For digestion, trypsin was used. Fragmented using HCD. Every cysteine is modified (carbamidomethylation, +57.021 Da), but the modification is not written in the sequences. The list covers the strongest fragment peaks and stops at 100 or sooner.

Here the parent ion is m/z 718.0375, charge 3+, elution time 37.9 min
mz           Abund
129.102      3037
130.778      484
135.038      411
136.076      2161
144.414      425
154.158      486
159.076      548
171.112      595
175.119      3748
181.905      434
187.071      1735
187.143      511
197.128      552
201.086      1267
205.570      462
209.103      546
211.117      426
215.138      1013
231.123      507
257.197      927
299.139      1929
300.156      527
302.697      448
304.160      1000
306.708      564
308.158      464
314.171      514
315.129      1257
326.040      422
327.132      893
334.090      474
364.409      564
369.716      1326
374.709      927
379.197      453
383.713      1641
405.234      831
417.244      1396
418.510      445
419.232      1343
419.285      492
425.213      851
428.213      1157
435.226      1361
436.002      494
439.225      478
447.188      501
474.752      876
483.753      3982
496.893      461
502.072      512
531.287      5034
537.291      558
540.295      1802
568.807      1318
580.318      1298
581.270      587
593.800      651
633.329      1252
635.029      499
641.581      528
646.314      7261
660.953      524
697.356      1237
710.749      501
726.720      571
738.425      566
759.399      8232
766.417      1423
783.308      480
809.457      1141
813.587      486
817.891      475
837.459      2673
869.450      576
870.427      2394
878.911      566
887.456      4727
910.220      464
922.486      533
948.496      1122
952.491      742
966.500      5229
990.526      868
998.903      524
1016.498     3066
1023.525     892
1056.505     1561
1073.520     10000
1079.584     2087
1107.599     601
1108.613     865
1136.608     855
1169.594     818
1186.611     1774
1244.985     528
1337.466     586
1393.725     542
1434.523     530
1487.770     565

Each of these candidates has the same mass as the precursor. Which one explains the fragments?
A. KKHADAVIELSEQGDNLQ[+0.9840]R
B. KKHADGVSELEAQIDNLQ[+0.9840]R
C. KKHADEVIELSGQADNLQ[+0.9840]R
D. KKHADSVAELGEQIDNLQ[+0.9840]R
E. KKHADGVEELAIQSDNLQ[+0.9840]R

Result: D, KKHADSVAELGEQIDNLQ[+0.9840]R. Tally of matched b and y ions: 8 for A, 14 for B, 8 for C, 26 for D and 9 for E.

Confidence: 0.98
Fragment matches: b2 2+ (129.102); AD-CO internal (159.076); VA internal (171.112); y1 (175.119); AD internal (187.071); AE internal (201.086); HA internal (209.103); b2 (257.197); VAE internal (300.156); y2 (304.160); AEL internal (314.171); GEQ internal (315.129); b7-H2O 2+ (374.709); b7 2+ (383.713); y3 (417.244); b8 2+ (419.232); LGEQ internal (428.213); y7-H2O 2+ (435.226); b9-H2O 2+ (474.752); b9 2+ (483.753); y4 (531.287); b10 2+ (540.295); b11 2+ (568.807); b5 (580.318); y10 2+ (593.800); b12 2+ (633.329); y5 (646.314); b13 2+ (697.356); a7 (738.425); y6 (759.399); b7 (766.417); a8 (809.457); b8 (837.459); y7-H2O (869.450); y7-NH3 (870.427); y7 (887.456); b9-H2O (948.496); b9 (966.500); y8 (1016.498); y9-NH3 (1056.505); y9 (1073.520); b10 (1079.584); a11 (1108.613); b11 (1136.608); y10 (1186.611)